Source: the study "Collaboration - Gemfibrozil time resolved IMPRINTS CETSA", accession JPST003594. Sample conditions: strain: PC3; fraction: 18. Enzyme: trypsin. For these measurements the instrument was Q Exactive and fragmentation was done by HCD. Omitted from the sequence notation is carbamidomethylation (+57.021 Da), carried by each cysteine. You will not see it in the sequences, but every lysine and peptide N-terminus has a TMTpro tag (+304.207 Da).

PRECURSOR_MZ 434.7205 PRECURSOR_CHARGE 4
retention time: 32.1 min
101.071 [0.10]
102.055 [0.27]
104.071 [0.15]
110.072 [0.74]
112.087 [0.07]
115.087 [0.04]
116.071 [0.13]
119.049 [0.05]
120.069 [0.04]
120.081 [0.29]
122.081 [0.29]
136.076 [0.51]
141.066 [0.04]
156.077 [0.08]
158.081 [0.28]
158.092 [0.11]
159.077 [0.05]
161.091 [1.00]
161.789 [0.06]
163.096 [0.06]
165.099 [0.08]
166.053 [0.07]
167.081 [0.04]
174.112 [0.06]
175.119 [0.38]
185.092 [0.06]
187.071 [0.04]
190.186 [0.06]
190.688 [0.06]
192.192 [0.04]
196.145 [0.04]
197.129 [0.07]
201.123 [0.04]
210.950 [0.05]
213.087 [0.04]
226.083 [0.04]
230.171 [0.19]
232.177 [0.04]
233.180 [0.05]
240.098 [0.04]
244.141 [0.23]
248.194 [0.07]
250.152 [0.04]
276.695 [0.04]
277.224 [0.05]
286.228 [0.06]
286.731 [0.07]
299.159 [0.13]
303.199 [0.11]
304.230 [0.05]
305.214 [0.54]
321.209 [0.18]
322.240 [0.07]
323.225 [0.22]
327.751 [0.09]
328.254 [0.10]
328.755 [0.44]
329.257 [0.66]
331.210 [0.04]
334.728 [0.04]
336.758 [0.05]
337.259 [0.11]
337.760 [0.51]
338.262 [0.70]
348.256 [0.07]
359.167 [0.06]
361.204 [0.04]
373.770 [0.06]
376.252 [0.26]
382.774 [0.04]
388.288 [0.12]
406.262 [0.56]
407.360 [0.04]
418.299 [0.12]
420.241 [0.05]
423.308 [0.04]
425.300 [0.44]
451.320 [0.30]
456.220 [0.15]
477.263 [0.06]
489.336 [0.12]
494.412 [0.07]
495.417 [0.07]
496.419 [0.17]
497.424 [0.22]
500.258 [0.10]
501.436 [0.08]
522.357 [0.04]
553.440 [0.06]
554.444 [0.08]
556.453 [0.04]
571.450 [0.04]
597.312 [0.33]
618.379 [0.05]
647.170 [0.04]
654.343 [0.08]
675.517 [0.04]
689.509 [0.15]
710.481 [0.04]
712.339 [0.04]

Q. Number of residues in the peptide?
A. Peptide length = 12 residues.

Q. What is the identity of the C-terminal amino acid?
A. R (arginine).

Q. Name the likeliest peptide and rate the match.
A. EYGEQIDPSTHR
Estimated probability: 98%
Not ruled out: none

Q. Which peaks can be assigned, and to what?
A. 101.071 = imm. Q | 102.055 = imm. E | 110.072 = imm. H | 112.087 = imm. R-NH3 | 136.076 = imm. Y | 158.092 = y1-NH3 | 175.119 = y1 | 299.159 = y5^2+ | 305.214 = whole tag | 406.262 = a1 | 500.258 = y4 | 654.343 = b3 | 712.339 = y6

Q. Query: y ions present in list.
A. y1, y4, y5 and y6.

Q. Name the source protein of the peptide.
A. Protein canopy homolog 2 (CNPY2, Q9Y2B0), residues 91 to 102.

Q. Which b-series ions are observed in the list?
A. b3.

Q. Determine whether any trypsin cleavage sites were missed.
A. Zero.